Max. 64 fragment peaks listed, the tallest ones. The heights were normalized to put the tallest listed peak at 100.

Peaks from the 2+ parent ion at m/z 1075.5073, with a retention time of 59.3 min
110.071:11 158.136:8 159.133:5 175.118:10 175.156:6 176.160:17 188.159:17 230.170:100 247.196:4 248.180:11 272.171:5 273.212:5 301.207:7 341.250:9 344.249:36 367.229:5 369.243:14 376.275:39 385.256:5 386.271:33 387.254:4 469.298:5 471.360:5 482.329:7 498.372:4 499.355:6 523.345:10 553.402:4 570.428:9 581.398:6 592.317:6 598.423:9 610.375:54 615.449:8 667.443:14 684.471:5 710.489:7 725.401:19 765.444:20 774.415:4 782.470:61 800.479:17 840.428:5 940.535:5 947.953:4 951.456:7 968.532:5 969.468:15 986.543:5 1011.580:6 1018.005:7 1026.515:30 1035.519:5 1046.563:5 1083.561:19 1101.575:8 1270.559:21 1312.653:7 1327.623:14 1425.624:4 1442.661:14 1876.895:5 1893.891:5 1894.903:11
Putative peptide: [+229.1629]-RIVS[+79.9663]DGEDEDDSFK[+229.1629] - 0.99
Error: +0.9 ppm
Share of listed intensity explained: 60%
Bonds covered: 10 of 13
Organism: Homo sapiens
Measured neutral mass: 2149.000 Da
Residues whose order the peaks leave open: S4-D5, G6-D8
Assignments: tag ion (230.17); y1 (376.28); b1 (386.27); a2 (471.36); b2-NH3 (482.33); b2 (499.36); y2 (523.35); a3 (570.43); b3-NH3 (581.40); b3 (598.42); y3 (610.38); b4-H3PO4 (667.44); y4 (725.40); b5-H3PO4 (782.47); y5 (840.43); y6-H2O (951.46); b7-H3PO4 (968.53); y6 (969.47); prec-H3PO4²⁺ (1026.52); b8-H3PO4 (1083.56); y9 (1270.56); b10-H3PO4 (1327.62); b11-H3PO4 (1442.66)

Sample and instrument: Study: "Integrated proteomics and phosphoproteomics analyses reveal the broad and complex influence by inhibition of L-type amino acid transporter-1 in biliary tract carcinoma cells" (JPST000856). Sample species: Homo sapiens. Recorded for this sample: strain: KKU-100; material: biliary tract cancer cells; extract: IMAC phosphopeptide enrichment. Protein cleavage by trypsin. The instrument used was Q Exactive.